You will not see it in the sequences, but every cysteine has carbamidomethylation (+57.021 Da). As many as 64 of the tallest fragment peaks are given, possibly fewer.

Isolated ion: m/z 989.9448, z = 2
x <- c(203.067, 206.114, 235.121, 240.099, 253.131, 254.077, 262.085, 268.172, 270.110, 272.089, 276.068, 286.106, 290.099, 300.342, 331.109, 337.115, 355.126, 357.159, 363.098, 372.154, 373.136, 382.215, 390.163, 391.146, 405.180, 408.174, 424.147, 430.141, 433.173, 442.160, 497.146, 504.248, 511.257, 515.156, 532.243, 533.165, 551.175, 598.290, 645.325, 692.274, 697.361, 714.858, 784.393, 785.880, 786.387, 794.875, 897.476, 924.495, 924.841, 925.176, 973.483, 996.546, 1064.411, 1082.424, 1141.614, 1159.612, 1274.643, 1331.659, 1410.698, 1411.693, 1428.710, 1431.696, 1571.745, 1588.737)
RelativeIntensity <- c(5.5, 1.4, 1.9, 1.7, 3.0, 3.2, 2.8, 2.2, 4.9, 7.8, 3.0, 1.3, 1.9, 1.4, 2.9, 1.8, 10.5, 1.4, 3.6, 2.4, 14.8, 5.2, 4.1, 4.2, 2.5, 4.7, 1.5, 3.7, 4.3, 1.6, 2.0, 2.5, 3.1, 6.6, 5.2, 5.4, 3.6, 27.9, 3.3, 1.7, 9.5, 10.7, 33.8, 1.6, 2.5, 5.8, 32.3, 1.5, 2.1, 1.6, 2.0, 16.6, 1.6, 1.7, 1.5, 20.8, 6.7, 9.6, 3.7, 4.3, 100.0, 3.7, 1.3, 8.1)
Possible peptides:
1) DSSTCPGDYVLSVSENSR[Label:13C(6)] - very high, 99%
Modifications: a heavy SILAC label on R18
Molecular formula: C73[13C]6H125N23O34S
Monoisotopic mass: 1977.8681 Da
Precursor error: +3.5 ppm
Explained intensity: 81%
Cleavages seen: 15 of 17
Protein's organism: Homo sapiens
Neutral mass: 1977.875 Da
Order not shown by the fragments: D1-S2, S17-R18
Peak assignments: 203.067 b2 | 262.085 TC internal | 268.172 y2 | 270.110 PGD internal | 272.089 b3-H2O | 290.099 b3 | 373.136 b4-H2O | 382.215 y3 | 391.146 b4 | 430.141 CPGD internal | 433.173 PGDY internal | 511.257 y4 | 532.243 PGDYV internal | 533.165 b5-H2O | 551.175 b5 | 598.290 y5 | 645.325 PGDYVL internal | 697.361 y6 | 714.858 y13²⁺ | 784.393 y7 | 794.875 y14²⁺ | 897.476 y8 | 996.546 y9 | 1064.411 b10-H2O | 1159.612 y10 | 1274.643 y11 | 1331.659 y12 | 1410.698 y13-H2O | 1411.693 y13-NH3 | 1428.710 y13 | 1588.737 y14

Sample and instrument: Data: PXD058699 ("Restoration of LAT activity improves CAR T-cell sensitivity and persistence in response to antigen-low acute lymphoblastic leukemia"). This sample is of Homo sapiens origin. The sample: strain: Jurkat (CD22BBz CAR clone) co-incubated with NALM6; material: cells; time: 15 min co-incubation; extract: phosphopeptides (TiO2 and Fe-NTA enrichment); fraction: high pH fraction 11. Proteolysis was carried out with trypsin. Peptides were fragmented with HCD and the spectra were recorded on Q Exactive HF-X.